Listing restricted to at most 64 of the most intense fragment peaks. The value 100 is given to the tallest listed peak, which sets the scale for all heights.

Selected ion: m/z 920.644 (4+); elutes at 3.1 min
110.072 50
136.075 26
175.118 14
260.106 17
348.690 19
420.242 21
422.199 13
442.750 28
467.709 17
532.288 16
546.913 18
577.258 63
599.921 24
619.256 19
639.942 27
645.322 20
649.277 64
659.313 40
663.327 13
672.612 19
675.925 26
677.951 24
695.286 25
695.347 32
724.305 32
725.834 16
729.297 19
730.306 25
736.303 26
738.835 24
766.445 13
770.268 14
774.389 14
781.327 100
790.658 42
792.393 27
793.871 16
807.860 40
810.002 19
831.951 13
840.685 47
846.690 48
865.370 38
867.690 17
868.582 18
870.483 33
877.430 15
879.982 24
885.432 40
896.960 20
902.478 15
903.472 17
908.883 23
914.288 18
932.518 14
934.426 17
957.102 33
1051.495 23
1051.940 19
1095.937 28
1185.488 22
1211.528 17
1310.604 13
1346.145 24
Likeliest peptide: [TMTpro]-DRPC[Carbamidomethyl]QNGGQC[Carbamidomethyl]HDSESSSYVC[Carbamidomethyl]VC[Carbamidomethyl]PAGFTGSR (probable)
Calculated mass: 3678.5629 Da
Backbone bonds with an ion: 13 of 29
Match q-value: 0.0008
Protein: Basement membrane-specific heparan sulfate proteoglycan core protein (HSPG2, P98160)
Measured neutral mass: 3678.547 Da
Peaks accounted for:
649.28,b14+++
577.26,b12+++
110.07,H immonium
790.66,b18+++
807.86,b11++
659.31,b9++
865.37,b12++
695.35,y7
792.39,y8
736.30,b17+++
136.08,Y immonium
1051.50,y10
908.88,b13++
1185.49,b18++
420.24,b1
1051.94,b16-NH3++
1211.53,y11
934.43,y9-H2O
467.71,y9-H2O++
175.12,y1
774.39,y8-H2O
1310.60,y12

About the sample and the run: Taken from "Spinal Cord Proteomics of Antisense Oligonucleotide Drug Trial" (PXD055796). This one is from Homo sapiens. The sample: run type: fraction series; material: spinal cord tissue; extract: high-pH reversed-phase peptide fraction; fraction: 55. The digesting enzyme was trypsin. The fragmentation method was HCD, and the measurements were made on Orbitrap Astral.